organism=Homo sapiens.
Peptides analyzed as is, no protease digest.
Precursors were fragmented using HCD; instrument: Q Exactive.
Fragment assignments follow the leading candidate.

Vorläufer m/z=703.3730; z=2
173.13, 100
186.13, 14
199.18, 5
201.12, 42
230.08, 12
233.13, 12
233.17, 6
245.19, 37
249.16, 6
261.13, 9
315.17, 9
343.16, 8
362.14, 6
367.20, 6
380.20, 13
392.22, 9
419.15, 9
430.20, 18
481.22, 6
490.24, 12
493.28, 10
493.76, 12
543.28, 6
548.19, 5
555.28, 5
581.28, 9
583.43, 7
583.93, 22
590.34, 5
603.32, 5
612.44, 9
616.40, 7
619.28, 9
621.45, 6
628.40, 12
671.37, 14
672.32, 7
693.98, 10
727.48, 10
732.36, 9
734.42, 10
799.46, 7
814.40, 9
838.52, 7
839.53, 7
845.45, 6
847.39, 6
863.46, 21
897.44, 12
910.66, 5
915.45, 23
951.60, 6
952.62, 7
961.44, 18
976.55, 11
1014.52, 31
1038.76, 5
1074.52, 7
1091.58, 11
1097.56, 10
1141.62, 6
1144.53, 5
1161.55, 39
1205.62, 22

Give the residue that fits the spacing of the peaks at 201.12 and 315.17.
The spacing comes out at 114.05. That corresponds to asparagine (N), residue mass 114.04.

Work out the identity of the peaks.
{"173.13": "a2", "201.12": "b2", "230.08": "ND internal", "233.13": "M[Oxidation]L-CO internal", "245.19": "y2", "261.13": "M[Oxidation]L internal", "315.17": "b3", "343.16": "LND internal", "362.14": "DVM[Oxidation] internal", "392.22": "y3", "430.20": "b4", "490.24": "KDVM[Oxidation] internal", "543.28": "b5", "581.28": "b10++", "671.37": "precursor-CH4SO++", "672.32": "b6", "734.42": "y6", "799.46": "y7-CH4SO", "845.45": "y7-H2O", "863.46": "y7", "897.44": "b8-H2O", "915.45": "b8", "976.55": "y8", "1014.52": "b9", "1091.58": "y9", "1097.56": "b10-CH4SO", "1141.62": "y10-CH4SO", "1144.53": "b10-NH3", "1161.55": "b10", "1205.62": "y10"}

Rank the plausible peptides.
{"SLNDLEKDVM[Oxidation]LL": "99%"}

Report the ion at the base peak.
The signal at m/z 173.13 corresponds to a2, namely the first 2 residues (SL), charge 1+, minus CO.